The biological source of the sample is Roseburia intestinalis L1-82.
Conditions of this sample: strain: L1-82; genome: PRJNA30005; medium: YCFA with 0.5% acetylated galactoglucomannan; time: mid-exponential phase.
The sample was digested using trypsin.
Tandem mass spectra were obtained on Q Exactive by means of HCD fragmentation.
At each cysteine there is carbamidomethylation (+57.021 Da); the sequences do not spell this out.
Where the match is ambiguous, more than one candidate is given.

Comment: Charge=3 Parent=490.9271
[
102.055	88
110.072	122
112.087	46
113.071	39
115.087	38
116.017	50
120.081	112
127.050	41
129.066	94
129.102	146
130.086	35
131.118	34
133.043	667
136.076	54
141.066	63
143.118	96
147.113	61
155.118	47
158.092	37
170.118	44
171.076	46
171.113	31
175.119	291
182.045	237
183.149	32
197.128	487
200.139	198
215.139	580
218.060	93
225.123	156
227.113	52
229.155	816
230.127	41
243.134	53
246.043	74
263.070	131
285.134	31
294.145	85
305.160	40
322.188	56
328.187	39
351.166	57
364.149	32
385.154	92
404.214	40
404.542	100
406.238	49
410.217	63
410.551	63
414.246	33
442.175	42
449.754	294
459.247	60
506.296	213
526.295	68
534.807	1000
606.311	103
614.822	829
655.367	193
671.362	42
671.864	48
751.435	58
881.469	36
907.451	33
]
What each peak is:
534.807	y9++
614.822	y10++
133.043	imm(C(cam))
215.139	a2
197.128	internal-PV
449.754	y7++
175.119	y1
506.296	y8++
655.367	y5
225.123	b2-H2O
110.072	imm(H)
120.081	imm(F)
606.311	y10-NH3++
143.118	internal-GL-CO
218.060	internal-CG
385.154	b3-H2O
102.055	a1
526.295	y9-NH3++
410.551	y10+++ isotope
410.217	y10+++
459.247	y3
322.188	y2
243.134	b2
406.238	y6++
671.864	y11++ isotope
112.087	imm(R-NH3)
442.175	b4-H2O
671.362	y11++
230.127	y3++
305.160	y2-NH3
328.187	y5++
158.092	y1-NH3
881.469	y7-NH3
414.246	internal-GLSR
171.113	internal-GL
285.134	internal-HF
Top hit: ELCGLSRPVHFR
Conf.: firm
Alternative assignments: -
Modifications: only the fixed ones | Calculated mass: 1469.7562 Da | Precursor error: +2.3 ppm | Share of listed intensity explained: 70% | Cleavages seen: 10 of 11 | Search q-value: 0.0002 | From protein: Pantothenate synthetase (panC, C7GCJ0) | Taxon: Roseburia intestinalis | Measured neutral mass: 1469.759 Da | Residues the ladder does not order: P8-V9